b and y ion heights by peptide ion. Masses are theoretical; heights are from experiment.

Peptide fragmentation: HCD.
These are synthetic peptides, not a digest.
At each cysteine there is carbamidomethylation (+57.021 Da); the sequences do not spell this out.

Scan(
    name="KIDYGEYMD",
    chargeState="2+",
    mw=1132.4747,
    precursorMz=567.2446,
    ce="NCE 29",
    msms={134.0448: (368, "y1"), 242.1863: (15, "b2"), 265.0853: (337, "y2"), 353.6740: (12, "b6++"), 357.2133: (55, "b3"), 428.1486: (45, "y3"), 435.2056: (7, "b7++"), 520.2766: (53, "b4"), 577.2980: (36, "b5"), 706.3406: (492, "b6"), 777.2760: (6, "y6"), 869.4039: (999, "b7"), 1000.4445: (150, "b8")}
)

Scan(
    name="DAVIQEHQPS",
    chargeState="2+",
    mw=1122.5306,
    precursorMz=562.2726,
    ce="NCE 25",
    msms={106.0499: (8, "y1"), 187.0713: (551, "b2"), 203.1026: (227, "y2"), 286.1397: (999, "b3"), 331.1612: (34, "y3"), 363.1643: (32, "y6++"), 399.2238: (176, "b4"), 419.7063: (234, "y7++"), 461.2249: (34, "b8++"), 468.2201: (120, "y4"), 469.2405: (227, "y8++"), 504.7591: (16, "y9++"), 509.7513: (15, "b9++"), 527.2824: (29, "b5"), 597.2627: (203, "y5"), 656.3250: (24, "b6"), 725.3213: (586, "y6"), 793.3839: (30, "b7"), 838.4053: (838, "y7"), 921.4424: (178, "b8"), 937.4738: (135, "y8"), 1018.4952: (10, "b9")}
)

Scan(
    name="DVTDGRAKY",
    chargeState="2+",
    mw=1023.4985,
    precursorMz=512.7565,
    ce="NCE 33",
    msms={182.0812: (96, "y1"), 215.1026: (279, "b2"), 310.1761: (35, "y2"), 405.7089: (295, "y7++"), 594.3358: (255, "y5"), 709.3628: (247, "y6"), 810.4105: (999, "y7"), 843.4319: (49, "b8")}
)

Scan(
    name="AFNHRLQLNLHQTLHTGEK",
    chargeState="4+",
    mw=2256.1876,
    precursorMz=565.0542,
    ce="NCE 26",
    msms={147.1128: (326, "y1"), 219.1128: (477, "b2"), 276.1554: (80, "y2"), 313.6615: (103, "b5++"), 333.1768: (101, "y3"), 434.2245: (218, "y4"), 434.2328: (218, "b7++"), 448.9143: (203, "b11+++"), 457.2405: (230, "y8++"), 490.7749: (74, "b8++"), 491.6005: (440, "b12+++"), 525.2831: (274, "b13+++"), 544.6337: (82, "y14+++"), 547.7963: (203, "b9++"), 562.9777: (147, "b14+++"), 571.2834: (170, "y5"), 596.6674: (175, "y15+++"), 604.3384: (316, "b10++"), 639.3335: (81, "y11++"), 642.3536: (312, "y16+++"), 672.8678: (232, "b11++"), 680.3680: (999, "y17+++"), 684.3675: (207, "y6"), 704.3680: (563, "b18+++"), 729.3907: (117, "y18+++"), 736.8971: (87, "b12++"), 785.4152: (355, "y7"), 913.4738: (132, "y8")}
)

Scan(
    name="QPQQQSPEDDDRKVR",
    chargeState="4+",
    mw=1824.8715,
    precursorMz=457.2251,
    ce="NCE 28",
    msms={175.1190: (21, "y1"), 226.1186: (18, "b2"), 279.6954: (12, "y4++"), 337.2088: (99, "y5++"), 354.1772: (16, "b3"), 377.1914: (188, "y9+++"), 394.7223: (28, "y6++"), 452.2358: (68, "y7++"), 482.2358: (51, "b4"), 516.7571: (77, "y8++"), 558.3834: (14, "y4"), 565.2834: (999, "y9++"), 608.7994: (186, "y10++"), 610.2944: (58, "b5"), 672.8287: (14, "y11++"), 697.3264: (21, "b6")}
)

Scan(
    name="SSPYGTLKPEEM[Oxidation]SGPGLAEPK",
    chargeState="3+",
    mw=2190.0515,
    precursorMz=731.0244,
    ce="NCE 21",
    msms={147.1128: (15, "y1"), 175.0713: (309, "b2"), 244.1656: (274, "y2"), 272.1241: (80, "b3"), 356.2054: (87, "y7++"), 373.2082: (44, "y3"), 384.7162: (27, "y8++"), 428.2322: (18, "y9++"), 435.1874: (158, "b4"), 444.2453: (60, "y4"), 492.2089: (81, "b5"), 501.7499: (52, "y10++"), 530.7691: (6, "b10++"), 557.3293: (8, "y5"), 566.2712: (27, "y11++"), 593.2566: (55, "b6"), 595.2904: (17, "b11++"), 614.3508: (19, "y6"), 668.8081: (63, "b12++"), 679.3188: (305, "y13++"), 706.3406: (86, "b7"), 711.4036: (228, "y7"), 712.3241: (45, "b13++"), 740.8348: (64, "b14++"), 743.3663: (317, "y14++"), 768.4250: (108, "y8"), 799.9084: (276, "y15++"), 817.8719: (16, "b16++"), 834.4356: (33, "b8"), 850.4322: (274, "y16++"), 855.4570: (138, "y9"), 874.4140: (18, "b17++"), 878.9429: (999, "y17++"), 909.9326: (21, "b18++"), 960.4746: (370, "y18++"), 974.4539: (42, "b19++"), 1002.4924: (22, "y10"), 1009.0010: (515, "y19++"), 1060.5310: (16, "b10"), 1189.5735: (22, "b11"), 1357.6304: (35, "y13"), 1480.6625: (12, "b14"), 1919.9419: (6, "y18")}
)

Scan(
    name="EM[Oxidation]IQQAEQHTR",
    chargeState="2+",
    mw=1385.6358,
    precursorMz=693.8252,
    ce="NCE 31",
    msms={175.1190: (200, "y1"), 276.1666: (328, "y2"), 277.0853: (654, "b2"), 390.1693: (135, "b3"), 413.2256: (351, "y3"), 499.2441: (149, "y8++"), 518.2279: (86, "b4"), 541.2841: (381, "y4"), 555.7861: (262, "y9++"), 629.3038: (55, "y10++"), 670.3267: (426, "y5"), 717.3236: (35, "b6"), 741.3638: (873, "y6"), 869.4224: (999, "y7"), 997.4810: (825, "y8"), 1110.5651: (515, "y9"), 1212.5314: (31, "b10")}
)

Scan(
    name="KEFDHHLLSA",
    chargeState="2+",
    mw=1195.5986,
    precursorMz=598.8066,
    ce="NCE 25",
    msms={177.0870: (118, "y2"), 290.1711: (128, "y3"), 454.2247: (338, "b7++"), 510.7667: (999, "b8++"), 554.2827: (568, "b9++"), 677.3729: (292, "y6"), 794.3580: (162, "b6"), 907.4421: (366, "b7"), 939.4683: (170, "y8"), 1068.5109: (170, "y9")}
)

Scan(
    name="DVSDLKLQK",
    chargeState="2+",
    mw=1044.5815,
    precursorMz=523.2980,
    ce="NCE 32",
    msms={147.1128: (124, "y1"), 215.1026: (402, "b2"), 275.1714: (46, "y2"), 302.1347: (51, "b3"), 315.2209: (52, "y5++"), 372.7343: (22, "y6++"), 388.2554: (155, "y3"), 416.2504: (391, "y7++"), 417.1616: (64, "b4"), 465.7846: (100, "y8++"), 516.3504: (123, "y4"), 530.2457: (30, "b5"), 629.4344: (218, "y5"), 658.3406: (8, "b6"), 744.4614: (165, "y6"), 771.4247: (50, "b7"), 831.4935: (999, "y7"), 899.4833: (35, "b8"), 930.5618: (7, "y8")}
)

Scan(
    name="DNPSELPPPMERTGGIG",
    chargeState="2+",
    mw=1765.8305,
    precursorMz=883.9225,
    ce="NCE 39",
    msms={189.1234: (20, "y2"), 230.0771: (290, "b2"), 327.1299: (82, "b3"), 414.1619: (33, "b4"), 459.2291: (90, "y9++"), 507.7555: (142, "y10++"), 556.2819: (38, "y11++"), 560.3151: (108, "y6"), 656.2886: (27, "b6"), 689.3577: (24, "y7"), 820.3982: (34, "y8"), 917.4509: (268, "y9"), 1014.5037: (298, "y10"), 1111.5564: (999, "y11"), 1224.6405: (86, "y12")}
)

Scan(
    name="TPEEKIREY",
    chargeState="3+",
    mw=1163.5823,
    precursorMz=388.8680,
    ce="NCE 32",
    msms={182.0812: (103, "y1"), 199.1077: (586, "b2"), 234.1161: (5, "y3++"), 290.6581: (13, "y4++"), 311.1237: (10, "y2"), 328.1503: (42, "b3"), 354.7056: (119, "y5++"), 419.2269: (100, "y6++"), 427.7402: (61, "b7++"), 457.1929: (10, "b4"), 467.2249: (559, "y3"), 483.7482: (198, "y7++"), 492.2614: (13, "b8++"), 532.2745: (999, "y8++"), 580.3090: (623, "y4"), 708.4039: (421, "y5"), 837.4465: (691, "y6"), 854.4730: (4, "b7"), 966.4891: (522, "y7")}
)